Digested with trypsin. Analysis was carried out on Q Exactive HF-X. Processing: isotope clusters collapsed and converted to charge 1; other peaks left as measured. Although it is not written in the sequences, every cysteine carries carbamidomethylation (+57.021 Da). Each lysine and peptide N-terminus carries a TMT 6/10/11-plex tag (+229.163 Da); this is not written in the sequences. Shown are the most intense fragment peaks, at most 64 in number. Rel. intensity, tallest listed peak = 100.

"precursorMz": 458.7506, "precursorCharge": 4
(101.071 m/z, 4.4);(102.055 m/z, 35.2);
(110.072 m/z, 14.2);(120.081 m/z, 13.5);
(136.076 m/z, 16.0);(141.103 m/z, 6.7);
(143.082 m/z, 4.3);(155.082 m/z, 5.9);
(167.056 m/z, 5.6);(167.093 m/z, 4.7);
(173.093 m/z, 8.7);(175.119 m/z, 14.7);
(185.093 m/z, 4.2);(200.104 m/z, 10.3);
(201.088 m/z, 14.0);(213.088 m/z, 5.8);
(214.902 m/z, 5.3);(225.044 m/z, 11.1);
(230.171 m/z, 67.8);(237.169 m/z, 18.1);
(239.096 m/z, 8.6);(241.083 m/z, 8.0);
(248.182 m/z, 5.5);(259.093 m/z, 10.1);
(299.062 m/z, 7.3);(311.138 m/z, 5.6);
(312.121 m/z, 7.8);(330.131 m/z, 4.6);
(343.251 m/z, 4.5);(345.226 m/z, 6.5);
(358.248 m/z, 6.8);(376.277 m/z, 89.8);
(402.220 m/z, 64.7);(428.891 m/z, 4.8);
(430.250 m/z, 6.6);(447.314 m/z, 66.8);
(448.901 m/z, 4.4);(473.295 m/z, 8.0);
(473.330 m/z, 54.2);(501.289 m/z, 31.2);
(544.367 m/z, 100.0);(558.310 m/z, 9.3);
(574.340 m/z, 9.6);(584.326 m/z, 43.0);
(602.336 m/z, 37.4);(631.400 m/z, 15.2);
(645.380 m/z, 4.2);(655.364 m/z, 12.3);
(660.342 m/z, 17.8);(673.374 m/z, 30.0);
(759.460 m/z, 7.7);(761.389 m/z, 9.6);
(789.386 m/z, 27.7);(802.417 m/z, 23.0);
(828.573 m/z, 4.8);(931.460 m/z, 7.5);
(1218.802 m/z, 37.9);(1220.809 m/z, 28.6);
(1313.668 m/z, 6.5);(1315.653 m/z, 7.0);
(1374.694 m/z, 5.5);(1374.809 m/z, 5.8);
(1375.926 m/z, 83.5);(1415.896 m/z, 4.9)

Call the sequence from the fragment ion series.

Charge 4+ and m/z 458.7506 put the neutral mass of the precursor at 1830.973 Da.

Stepping through the y ions from the C-terminus, beginning from water plus a proton (19.018):
y1 376.277: +357.259 = K(+229.16)
y2 447.314: +71.037 = A
y3 544.367: +97.053 = P
y4 631.400: +87.033 = S
y(n) 759.460: +128.060 = a gap, perhaps Q, or A + G
From: last y ion; to: whole peptide (MH+); difference: 1072.52 = residues not identified by this step

Reading from the N-terminal end, the b series starts at a proton (1.007):
b2 402.220: +401.213 = a gap, perhaps D + G, after taking off the terminal +229.16
b3 501.289: +99.069 = V
b4 602.336: +101.047 = T
b5 673.374: +71.038 = A
b6 802.417: +129.043 = E
b7 931.460: +129.043 = E

Joining the ladders at b 931.460 and y 759.460: 142.07 = a mass that would fit A + A

These steps get as far as [401.213]VTAEE[142.07][128.060]SPAK, leaving the gaps open.

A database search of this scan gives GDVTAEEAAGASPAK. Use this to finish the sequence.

401.213 Da is (+229.16)-GD, whose residues add up to 401.211.
142.07 Da is AA, whose residues add up to 142.074.
128.060 Da is GA, whose residues add up to 128.059.
The peptide's calculated mass is 1830.973 Da.

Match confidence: 99%
Peak assignments: 102.055 [Imm-E]; 143.082 [internal AA]; 155.082 [internal TA-H2O]; 173.093 [internal TA]; 185.093 [internal SP]; 200.104 [internal AAG]; 201.088 [internal AE]; 230.171 [whole tag]; 241.083 [internal EE-H2O]; 259.093 [internal EE]; 312.121 [internal AEE-H2O]; 330.131 [internal AEE]; 376.277 [y1+]; 402.220 [b2+]; 447.314 [y2+]; 473.295 [a3+]; 501.289 [b3+]; 544.367 [y3+]; 574.340 [a4+]; 584.326 [b4-H2O+]; 602.336 [b4+]; 631.400 [y4+]; 645.380 [a5+]; 655.364 [b5-H2O+]; 673.374 [b5+]; 759.460 [y6+]; 802.417 [b6+]; 931.460 [b7+]